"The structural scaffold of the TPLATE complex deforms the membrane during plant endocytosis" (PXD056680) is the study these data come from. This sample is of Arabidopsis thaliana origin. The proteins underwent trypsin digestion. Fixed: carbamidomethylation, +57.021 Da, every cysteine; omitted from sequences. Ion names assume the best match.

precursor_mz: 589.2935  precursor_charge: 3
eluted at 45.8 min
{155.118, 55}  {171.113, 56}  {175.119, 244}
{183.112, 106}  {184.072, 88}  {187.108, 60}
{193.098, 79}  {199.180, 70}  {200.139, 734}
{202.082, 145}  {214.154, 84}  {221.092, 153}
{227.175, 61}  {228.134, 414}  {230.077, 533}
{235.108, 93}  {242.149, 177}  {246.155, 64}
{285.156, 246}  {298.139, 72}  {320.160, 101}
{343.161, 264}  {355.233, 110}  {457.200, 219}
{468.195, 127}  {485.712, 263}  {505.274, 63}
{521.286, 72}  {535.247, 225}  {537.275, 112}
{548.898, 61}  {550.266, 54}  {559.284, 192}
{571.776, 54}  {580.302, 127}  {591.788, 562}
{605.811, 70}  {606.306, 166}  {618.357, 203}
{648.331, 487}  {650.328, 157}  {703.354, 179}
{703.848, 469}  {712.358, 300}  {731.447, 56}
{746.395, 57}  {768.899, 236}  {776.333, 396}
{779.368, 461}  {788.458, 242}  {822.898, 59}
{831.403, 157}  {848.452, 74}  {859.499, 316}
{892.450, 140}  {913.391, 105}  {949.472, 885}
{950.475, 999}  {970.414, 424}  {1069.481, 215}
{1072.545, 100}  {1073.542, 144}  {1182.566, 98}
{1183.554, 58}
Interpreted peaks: {"y(1)": 175.119, "y(5)": 559.284, "y(7)": 776.333, "y(8)": 913.391, "y(8)^2": 457.200, "y(9)": 970.414, "y(9)^2": 485.712, "y(10)": 1069.481, "y(10)^2": 535.247, "y(11)": 1182.566, "y(11)^2": 591.788, "y(12)^2": 648.331, "y(13)^2": 712.358, "y(14)^2": 768.899, "b(2)": 230.077, "b(3)": 343.161, "y(13)-18^2": 703.354, "y(13)-17^2": 703.848, "a(2)": 202.082, "int(IL-28)": 199.180, "int(IQ-28)": 214.154, "int(IL)": 227.175, "int(IQ)": 242.149, "int(IQI)": 355.233}
Match: NDIQILVGHGCPATDR
How sure: high, 99%
Molecular formula: C73H120N24O25S
Calculated monoisotopic mass: 1764.8577 Da
Share of listed intensity explained: 45%
Bonds covered: 10 of 15
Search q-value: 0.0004
Order taken from the database: N1-D2, G10-C11, P12-D15